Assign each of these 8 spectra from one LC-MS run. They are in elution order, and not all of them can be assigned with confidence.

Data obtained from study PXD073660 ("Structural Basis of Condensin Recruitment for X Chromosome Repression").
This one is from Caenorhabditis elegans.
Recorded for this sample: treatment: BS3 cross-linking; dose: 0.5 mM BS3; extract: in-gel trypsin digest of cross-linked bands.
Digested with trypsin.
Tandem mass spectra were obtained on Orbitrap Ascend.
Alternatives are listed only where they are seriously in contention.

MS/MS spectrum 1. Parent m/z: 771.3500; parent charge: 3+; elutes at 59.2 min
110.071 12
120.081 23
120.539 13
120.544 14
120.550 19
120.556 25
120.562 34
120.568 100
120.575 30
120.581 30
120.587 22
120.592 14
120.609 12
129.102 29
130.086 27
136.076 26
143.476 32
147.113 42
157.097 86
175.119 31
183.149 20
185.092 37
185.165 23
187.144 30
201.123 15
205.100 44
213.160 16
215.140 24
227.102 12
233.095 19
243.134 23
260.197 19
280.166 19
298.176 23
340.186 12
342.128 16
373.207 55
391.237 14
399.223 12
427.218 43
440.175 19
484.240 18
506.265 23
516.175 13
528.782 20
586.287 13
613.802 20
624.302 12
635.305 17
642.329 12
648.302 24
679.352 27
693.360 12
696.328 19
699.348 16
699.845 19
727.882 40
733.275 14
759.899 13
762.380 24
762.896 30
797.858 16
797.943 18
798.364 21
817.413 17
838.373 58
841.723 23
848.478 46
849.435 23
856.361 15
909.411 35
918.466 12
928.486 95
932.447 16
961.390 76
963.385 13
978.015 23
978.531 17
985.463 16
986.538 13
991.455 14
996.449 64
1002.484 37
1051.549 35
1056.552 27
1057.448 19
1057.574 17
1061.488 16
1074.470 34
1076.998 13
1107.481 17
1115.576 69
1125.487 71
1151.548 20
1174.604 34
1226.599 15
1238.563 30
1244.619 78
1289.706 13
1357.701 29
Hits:
* TMADNAELDIIESAW(+3.99)M(+15.99)QPEK	0.90
Bond coverage: 11 of 19; Measured neutral mass: 2311.028 Da
Fragment matches:
y1 +K: 147.113
y3 +PE: 373.207
y5 +M(+15.99)Q: 648.302
y6 +W(+3.99): 838.373
y7 +A: 909.411
y8 +S: 996.449
y9 +E: 1125.487
y10 +I: 1238.563
b2 +TM: 233.095
b7: 733.275
b9 +LD: 961.390
b10 +I: 1074.470
y1-H2O: 129.102
y1-NH3: 130.086
y4-NH3: 484.240
y8-CH4SO: 932.447
y9-CH4SO: 1061.488
y9-H2O: 1107.481
b5-NH3: 516.175
b10-NH3: 1057.448
a2: 205.100

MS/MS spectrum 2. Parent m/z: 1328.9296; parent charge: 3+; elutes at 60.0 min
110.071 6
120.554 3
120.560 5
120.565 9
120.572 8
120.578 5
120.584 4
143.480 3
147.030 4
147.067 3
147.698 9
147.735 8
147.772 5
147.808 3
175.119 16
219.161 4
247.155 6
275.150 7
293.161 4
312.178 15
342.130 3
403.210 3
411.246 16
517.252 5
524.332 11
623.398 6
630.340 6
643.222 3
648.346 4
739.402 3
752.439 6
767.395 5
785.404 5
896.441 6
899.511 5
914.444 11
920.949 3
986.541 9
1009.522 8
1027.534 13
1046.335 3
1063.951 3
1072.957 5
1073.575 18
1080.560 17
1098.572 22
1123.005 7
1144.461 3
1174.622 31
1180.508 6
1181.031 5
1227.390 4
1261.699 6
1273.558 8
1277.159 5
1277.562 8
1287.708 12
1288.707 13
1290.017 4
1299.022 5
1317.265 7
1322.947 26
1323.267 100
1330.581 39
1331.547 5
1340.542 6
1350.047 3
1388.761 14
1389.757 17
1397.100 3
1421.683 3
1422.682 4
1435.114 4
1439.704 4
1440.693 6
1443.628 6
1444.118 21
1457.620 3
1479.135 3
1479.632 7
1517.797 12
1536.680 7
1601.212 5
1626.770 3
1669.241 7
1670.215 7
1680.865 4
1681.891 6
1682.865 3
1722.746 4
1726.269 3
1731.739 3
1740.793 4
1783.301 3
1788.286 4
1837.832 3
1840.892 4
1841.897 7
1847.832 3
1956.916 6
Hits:
* (+43.01)-LHQNLHELAPEDADDC(+57.02)QDC(+57.02)YETLTSSFEVIVHR	0.25
* other	0.75
Measured neutral mass: 3983.767 Da
Fragment matches:
y1 +R: 175.119
y2 +H: 312.178
y3 +V: 411.246
y4 +I: 524.332
y5 +V: 623.398
y6 +E: 752.439
y7 +F: 899.511
y8 +S: 986.541
y9 +S: 1073.575
y10 +T: 1174.622
y11 +L: 1287.708
y12 +T: 1388.761
y13 +E: 1517.797
y14 +Y: 1680.865
y15 +C(+57.02): 1840.892
y15++: 920.949
y22++: 1330.581
y24++ +PE: 1443.628
y25++ +A: 1479.135
b12: 1440.693
b14 +AD: 1626.770
b18++: 1072.957
b21++ +C(+57.02)YE: 1299.022
y24-NH3++: 1435.114
b12-H2O: 1422.682
b18-H2O++: 1063.951
b19-NH3++: 1144.461
b21-H2O++: 1290.017
b22-H2O++: 1340.542
prec-NH3+++: 1323.267
internal PED: 342.130
internal PEDADD: 643.222
imm H: 110.071
y11 iso1: 1288.707
y12 iso1: 1389.757
y24++ iso1: 1444.118
y25++ iso1: 1479.632
y15 iso1: 1841.897

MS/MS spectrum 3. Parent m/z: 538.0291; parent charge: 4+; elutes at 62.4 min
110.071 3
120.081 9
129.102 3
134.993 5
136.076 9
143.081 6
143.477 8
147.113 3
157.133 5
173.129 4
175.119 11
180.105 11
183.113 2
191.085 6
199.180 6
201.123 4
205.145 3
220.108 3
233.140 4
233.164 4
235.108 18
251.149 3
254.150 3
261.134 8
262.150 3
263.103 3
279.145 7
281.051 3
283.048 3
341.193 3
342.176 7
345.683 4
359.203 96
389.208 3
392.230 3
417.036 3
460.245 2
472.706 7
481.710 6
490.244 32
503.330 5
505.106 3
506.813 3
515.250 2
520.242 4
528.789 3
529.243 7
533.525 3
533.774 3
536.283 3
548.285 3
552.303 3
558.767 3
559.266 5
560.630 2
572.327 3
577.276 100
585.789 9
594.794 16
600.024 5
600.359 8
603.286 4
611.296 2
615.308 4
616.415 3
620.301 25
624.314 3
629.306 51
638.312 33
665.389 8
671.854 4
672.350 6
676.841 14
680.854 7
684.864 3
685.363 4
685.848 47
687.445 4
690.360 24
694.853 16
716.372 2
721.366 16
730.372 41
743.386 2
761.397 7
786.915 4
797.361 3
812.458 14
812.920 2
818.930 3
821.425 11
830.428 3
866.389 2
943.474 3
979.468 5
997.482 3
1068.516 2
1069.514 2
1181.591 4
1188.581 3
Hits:
* (+43.01)-VHINGC(+57.02)HTLLSLALSMPSR	0.80
* other	0.20
Measured neutral mass: 2148.087 Da
Fragment matches:
y1 +R: 175.119
y2 +S: 262.150
y3 +P: 359.203
y3++: 180.105
y4 +M: 490.244
y5 +S: 577.276
y6 +L: 690.360
y6++: 345.683
y7 +A: 761.397
y15+++: 548.285
b1 +(+43.01)-V: 143.081
b8++: 481.710
b10 +LL: 1188.581
b10++: 594.794
b11++ +S: 638.312
b12++ +L: 694.853
b13++ +A: 730.372
b14++ +L: 786.915
b15++ +S: 830.428
y3-H2O: 341.193
y3-NH3: 342.176
y5-H2O: 559.266
y6-H2O: 672.350
y7-H2O: 743.386
y10-H2O++: 528.789
y15-H2O++: 812.920
b8-H2O++: 472.706
b10-H2O++: 585.789
b11-H2O++: 629.306
b12-H2O++: 685.848
b13-H2O++: 721.366
b15-H2O++: 821.425
prec-H2O++++: 533.525
prec-NH3++++: 533.774
internal LS-CO: 173.129
internal LS-H2O: 183.113
internal LS: 201.123
internal HI: 251.149
imm H: 110.071

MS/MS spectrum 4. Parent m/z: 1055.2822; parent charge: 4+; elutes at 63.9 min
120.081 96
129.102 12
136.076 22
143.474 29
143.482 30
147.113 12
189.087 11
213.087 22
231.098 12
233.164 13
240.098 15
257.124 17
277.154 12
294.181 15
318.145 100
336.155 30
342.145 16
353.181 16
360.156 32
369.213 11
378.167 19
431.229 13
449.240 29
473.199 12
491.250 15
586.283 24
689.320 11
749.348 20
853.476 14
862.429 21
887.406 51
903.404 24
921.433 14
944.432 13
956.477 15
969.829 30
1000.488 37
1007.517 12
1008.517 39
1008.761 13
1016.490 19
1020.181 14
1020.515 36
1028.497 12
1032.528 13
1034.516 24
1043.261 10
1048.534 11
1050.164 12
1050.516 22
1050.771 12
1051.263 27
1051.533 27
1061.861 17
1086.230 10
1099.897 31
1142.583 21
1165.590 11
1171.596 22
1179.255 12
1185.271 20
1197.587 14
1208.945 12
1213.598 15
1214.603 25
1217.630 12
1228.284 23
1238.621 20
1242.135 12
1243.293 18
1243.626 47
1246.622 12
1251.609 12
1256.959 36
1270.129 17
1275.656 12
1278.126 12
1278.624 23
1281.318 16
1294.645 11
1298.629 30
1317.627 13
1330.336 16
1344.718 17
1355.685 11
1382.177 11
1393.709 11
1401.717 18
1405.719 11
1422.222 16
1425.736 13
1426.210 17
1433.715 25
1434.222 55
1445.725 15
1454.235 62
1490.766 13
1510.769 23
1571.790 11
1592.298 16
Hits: unknown
Measured neutral mass: 4217.100 Da

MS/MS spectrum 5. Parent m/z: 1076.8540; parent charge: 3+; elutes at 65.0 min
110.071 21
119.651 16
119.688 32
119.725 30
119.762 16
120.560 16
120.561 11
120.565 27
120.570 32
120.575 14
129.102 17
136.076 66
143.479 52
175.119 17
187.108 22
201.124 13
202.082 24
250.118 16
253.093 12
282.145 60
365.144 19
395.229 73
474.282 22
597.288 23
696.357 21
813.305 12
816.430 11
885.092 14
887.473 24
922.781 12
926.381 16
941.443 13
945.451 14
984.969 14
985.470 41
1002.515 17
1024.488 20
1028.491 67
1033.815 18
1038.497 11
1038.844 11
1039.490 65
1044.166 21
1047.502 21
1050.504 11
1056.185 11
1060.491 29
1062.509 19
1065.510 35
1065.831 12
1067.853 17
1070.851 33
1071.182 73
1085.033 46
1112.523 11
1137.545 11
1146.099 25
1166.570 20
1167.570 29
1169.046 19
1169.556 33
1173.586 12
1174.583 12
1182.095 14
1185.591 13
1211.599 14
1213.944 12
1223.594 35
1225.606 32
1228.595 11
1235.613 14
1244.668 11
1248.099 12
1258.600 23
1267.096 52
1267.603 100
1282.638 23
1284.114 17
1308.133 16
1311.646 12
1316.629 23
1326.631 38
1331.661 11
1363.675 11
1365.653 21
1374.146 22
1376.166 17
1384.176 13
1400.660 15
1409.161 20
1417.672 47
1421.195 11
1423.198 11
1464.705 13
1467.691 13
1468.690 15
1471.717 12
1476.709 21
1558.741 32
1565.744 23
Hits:
* AD(-18.01)LLSDVSNYISADDTAHDLKDANIDWLR	0.85
* other	0.15
Bond coverage: 16 of 28; Measured neutral mass: 3227.540 Da
Fragment matches:
y1 +R: 175.119
y3 +WL: 474.282
y6 +NID: 816.430
y7 +A: 887.473
y8 +D: 1002.515
y17++: 984.969
y18++ +S: 1028.491
y19++ +I: 1085.033
y20++ +Y: 1166.570
y21++ +N: 1223.594
y22++ +S: 1267.096
y23++ +V: 1316.629
y24++ +D: 1374.146
y25++ +S: 1417.672
b3 +AD(-18.01)L: 282.145
b4 +L: 395.229
b6 +SD: 597.288
b7 +V: 696.357
b10 +SNY: 1060.491
b11 +I: 1173.586
b13 +SA: 1331.661
y8-NH3: 985.470
y22-NH3++: 1258.600
y23-NH3++: 1308.133
y24-NH3++: 1365.653
y25-NH3++: 1409.161
b25-H2O++: 1311.646
prec-H2O+++: 1070.851
prec-NH3+++: 1071.182
internal VS: 187.108
internal LS: 201.124
internal SN: 202.082
internal HD: 253.093
internal SNY: 365.144
imm H: 110.071
imm Y: 136.076
b11 iso1: 1174.583
y22++ iso1: 1267.603

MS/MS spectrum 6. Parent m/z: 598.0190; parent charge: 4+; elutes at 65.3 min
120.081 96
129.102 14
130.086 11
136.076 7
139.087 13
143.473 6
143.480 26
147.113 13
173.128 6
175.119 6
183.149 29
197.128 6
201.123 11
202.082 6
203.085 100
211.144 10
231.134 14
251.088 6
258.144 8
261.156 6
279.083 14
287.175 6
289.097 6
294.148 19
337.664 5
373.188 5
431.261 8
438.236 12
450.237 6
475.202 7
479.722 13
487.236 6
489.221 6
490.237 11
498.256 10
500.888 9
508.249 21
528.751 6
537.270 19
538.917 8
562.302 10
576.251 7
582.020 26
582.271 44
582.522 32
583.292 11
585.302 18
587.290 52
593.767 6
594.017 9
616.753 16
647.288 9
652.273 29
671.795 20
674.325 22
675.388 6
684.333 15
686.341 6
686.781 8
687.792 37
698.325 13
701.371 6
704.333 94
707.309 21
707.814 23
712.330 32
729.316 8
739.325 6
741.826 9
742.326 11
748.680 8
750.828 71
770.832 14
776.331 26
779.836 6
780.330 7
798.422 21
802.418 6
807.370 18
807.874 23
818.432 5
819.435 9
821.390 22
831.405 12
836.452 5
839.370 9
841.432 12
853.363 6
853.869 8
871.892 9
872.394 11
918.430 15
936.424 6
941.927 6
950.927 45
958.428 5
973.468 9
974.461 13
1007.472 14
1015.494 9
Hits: not identified
Measured neutral mass: 2388.047 Da

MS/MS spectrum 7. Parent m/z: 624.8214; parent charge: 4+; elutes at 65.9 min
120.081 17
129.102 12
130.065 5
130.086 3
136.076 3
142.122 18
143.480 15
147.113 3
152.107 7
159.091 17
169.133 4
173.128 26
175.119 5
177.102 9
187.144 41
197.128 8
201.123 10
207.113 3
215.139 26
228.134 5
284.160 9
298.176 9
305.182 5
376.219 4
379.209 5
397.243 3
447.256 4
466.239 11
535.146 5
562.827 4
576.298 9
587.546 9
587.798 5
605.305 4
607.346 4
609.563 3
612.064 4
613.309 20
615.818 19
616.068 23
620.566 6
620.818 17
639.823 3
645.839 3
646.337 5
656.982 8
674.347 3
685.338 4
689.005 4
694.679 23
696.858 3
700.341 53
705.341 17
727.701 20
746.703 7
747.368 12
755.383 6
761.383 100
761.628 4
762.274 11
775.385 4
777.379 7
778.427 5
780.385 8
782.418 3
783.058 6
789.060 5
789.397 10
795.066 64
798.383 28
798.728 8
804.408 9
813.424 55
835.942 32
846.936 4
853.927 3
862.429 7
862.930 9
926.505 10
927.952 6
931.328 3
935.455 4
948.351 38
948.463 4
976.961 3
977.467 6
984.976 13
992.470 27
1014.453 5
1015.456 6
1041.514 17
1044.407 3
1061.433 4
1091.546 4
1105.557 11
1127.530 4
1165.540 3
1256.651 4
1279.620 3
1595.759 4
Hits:
* ITTVLNMKPEEILGMVEEAAGTK plus a sodium ion in place of a proton (+21.982 Da), site not determined	0.90
Measured neutral mass: 2495.256 Da
Fragment matches:
y1 +K: 147.113
y3 +GT: 305.182
y4 +A: 376.219
y5 +A: 447.256
y6 +E: 576.298
y7 +E: 705.341
y8 +V: 804.408
y9 +M: 935.455
y10 +G: 992.470
y11 +L: 1105.557
y13++ +E(+21.98)I: 685.338
y15 +PE: 1595.759
y15++: 798.383
y16++ +K: 862.429
y17++ +M: 927.952
y18++ +N: 984.976
y18+++: 656.982
y19++ +L: 1041.514
y19+++: 694.679
y20+++ +V: 727.701
y21+++ +T: 761.383
y22+++ +T: 795.066
b2 +IT: 215.139
b11++: 639.823
b15++: 846.936
y1-H2O: 129.102
y1-NH3: 130.086
b2-H2O: 197.128
b3-H2O: 298.176
b4-H2O: 397.243
a2: 187.144
prec-NH3++++: 620.566
internal TV-CO: 173.128
internal TV: 201.123
internal LN: 228.134
y16++ iso1: 862.930

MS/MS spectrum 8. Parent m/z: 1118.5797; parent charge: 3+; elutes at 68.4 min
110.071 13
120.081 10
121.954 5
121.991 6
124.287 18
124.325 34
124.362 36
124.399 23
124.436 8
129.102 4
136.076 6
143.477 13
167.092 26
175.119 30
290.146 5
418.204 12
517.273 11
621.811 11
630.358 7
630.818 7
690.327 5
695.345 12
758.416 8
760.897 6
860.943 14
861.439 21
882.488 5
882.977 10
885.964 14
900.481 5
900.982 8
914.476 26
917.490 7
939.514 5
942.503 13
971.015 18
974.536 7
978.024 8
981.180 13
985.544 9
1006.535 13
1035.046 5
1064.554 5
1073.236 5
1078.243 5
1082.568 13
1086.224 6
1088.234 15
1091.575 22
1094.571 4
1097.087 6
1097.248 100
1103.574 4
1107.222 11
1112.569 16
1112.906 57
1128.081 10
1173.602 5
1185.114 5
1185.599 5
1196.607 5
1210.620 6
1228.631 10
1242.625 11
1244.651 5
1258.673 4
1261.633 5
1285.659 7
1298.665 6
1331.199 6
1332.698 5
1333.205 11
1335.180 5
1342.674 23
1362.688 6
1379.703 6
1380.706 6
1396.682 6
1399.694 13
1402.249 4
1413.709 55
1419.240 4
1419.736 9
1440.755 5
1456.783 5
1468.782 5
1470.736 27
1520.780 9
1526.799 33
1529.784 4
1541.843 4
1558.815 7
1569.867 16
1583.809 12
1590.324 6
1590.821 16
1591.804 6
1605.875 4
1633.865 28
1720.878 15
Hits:
* M(+15.99)GETVRPSSIVSFLLH(+57.02)IANENNLQIVQDR	0.75
* other	0.25
Measured neutral mass: 3352.717 Da
Fragment matches:
y1 +R: 175.119
y2 +D: 290.146
y3 +Q: 418.204
y4 +V: 517.273
y5 +I: 630.358
y6 +Q: 758.416
y8 +NL: 985.544
y10 +EN: 1228.631
y11 +N: 1342.674
y12 +A: 1413.709
y13 +I: 1526.799
y14 +H(+57.02): 1720.878
y14++: 860.943
y15++ +L: 917.490
b6: 690.327
b11: 1173.602
b12++ +S: 630.818
b14 +FL: 1520.780
b14++: 760.897
b15 +L: 1633.865
b16++ +H(+57.02): 914.476
b17++ +I: 971.015
b18++ +A: 1006.535
b20++ +NE: 1128.081
b23++ +NNL: 1298.665
b24++ +Q: 1362.688
b25++ +I: 1419.240
b26++ +V: 1468.782
b28++ +QD: 1590.324
y9-NH3: 1082.568
y10-H2O: 1210.620
y12-NH3: 1396.682
y24-NH3++: 1402.249
b12-H2O: 1242.625
b12-H2O++: 621.811
b13-H2O++: 695.345
b14-CH4SO: 1456.783
b15-CH4SO: 1569.867
a15: 1605.875
prec-CH4SO+++: 1097.248
prec-H2O+++: 1112.569
prec-NH3+++: 1112.906
imm H: 110.071
imm F: 120.081
y14++ iso1: 861.439
b25++ iso1: 1419.736
b28++ iso1: 1590.821